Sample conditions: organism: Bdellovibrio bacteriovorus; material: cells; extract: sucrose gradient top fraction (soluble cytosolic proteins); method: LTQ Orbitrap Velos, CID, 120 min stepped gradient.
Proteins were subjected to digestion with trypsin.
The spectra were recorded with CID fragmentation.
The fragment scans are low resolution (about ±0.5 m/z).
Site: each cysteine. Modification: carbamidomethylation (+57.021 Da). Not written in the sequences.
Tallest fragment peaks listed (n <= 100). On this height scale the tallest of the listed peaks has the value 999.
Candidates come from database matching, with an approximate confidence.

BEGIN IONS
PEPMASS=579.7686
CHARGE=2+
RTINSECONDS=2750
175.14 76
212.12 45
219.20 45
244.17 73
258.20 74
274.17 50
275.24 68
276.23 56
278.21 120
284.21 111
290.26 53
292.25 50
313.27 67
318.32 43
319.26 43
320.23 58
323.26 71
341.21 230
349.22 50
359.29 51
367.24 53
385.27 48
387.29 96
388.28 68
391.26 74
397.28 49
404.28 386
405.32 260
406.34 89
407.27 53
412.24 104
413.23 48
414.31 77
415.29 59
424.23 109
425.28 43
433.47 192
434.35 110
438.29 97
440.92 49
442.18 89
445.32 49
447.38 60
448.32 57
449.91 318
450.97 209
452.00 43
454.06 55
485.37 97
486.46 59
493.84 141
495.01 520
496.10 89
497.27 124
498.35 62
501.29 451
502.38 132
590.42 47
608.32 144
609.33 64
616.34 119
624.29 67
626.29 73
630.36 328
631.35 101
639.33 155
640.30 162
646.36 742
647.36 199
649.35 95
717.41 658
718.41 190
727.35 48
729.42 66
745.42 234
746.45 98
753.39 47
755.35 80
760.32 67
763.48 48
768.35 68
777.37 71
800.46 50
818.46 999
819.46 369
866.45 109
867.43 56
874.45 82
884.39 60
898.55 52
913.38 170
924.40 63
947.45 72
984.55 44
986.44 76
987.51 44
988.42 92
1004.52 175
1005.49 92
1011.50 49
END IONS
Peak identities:
y7	818.46
y5	646.36
y6	717.41
y3	404.28
y7+i	819.46
b4	341.21
y5+i	647.36
y6+i	718.41
y9	1004.52
b7-H2O	608.32
b5-H2O	424.23
y3-NH3	387.29
y9+i	1005.49
b5	442.18
b8	755.35
y9-H2O	986.44
y1	175.14
b7	626.29
y8	947.45
b4-H2O	323.26
a4	313.27
b7-H2O+i	609.33
y2	290.26
y7-H2O	800.46
b3	212.12
b10	984.55
b5-H2O+i	425.28
ID: GPGETALENDR
Match confidence: probable, 90%
Precursor error: -7.4 ppm; Cleavages seen: 9 of 10; Protein's organism: Bdellovibrio bacteriovorus; Observed mass: 1157.523 Da; Stretches of unproven order: G1-P2